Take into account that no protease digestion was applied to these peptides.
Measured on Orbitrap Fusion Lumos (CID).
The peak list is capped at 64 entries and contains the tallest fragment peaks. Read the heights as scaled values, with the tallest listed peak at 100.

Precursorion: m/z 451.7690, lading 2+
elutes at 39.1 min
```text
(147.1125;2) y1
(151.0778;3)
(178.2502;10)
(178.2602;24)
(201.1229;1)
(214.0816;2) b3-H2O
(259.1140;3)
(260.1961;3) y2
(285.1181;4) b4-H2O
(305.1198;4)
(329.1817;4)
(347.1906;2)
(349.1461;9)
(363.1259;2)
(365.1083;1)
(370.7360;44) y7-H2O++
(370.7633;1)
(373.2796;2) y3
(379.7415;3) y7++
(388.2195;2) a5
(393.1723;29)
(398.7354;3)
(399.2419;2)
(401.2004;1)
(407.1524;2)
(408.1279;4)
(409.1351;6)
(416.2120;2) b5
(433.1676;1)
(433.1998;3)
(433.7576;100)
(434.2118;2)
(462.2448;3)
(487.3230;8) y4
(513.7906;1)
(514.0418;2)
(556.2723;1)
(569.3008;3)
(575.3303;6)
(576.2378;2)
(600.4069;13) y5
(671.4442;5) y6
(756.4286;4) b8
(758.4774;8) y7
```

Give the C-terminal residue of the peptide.
That is lysine (K).

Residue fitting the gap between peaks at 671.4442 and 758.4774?
Delta = 87.0332; match: serine (S) (residue mass 87.0320).

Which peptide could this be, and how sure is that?
GSSAINILK
ID confidence: 99%
Other possibilities: n/a